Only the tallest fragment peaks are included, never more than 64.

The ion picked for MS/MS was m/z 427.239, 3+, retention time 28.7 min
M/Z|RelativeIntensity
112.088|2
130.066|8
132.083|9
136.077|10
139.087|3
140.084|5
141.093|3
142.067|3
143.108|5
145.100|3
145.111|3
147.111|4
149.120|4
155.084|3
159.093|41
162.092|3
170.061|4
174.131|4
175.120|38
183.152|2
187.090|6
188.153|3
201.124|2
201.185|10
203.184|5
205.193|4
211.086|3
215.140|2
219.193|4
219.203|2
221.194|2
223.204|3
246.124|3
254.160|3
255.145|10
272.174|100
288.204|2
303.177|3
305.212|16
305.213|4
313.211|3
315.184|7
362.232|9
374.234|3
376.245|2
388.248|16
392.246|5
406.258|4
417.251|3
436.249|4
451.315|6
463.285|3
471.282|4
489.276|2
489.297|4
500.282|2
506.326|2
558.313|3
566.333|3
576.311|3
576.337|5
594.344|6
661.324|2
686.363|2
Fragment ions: {"imm(R-NH3)": 112.088, "imm(W)": 159.093, "y1": 175.120, "y2-NH3": 255.145, "y2": 272.174, "whole tag": 305.213, "b1": 406.258, "b2-H2O": 489.297, "y4": 500.282, "b3-H2O": 576.337, "b3": 594.344, "y5": 686.363}
Match: [iTRAQ8plex]-TTSWIDPR
Certainty: 85%
Modified residues: an iTRAQ 8-plex tag on the N-terminus
Chemical formula: C50[13C]7H90N15[15N]O17
Share of listed intensity explained: 49%
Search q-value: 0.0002
Neutral mass: 1278.695 Da
Residues the ladder does not order: T2-S3, I5-D6

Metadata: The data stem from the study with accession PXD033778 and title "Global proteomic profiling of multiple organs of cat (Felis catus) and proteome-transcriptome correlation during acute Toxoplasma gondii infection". Sample species: Felis catus. Recorded for this sample: time: 7 days post-infection. Enzyme: trypsin. Spectra were acquired on TripleTOF 5600.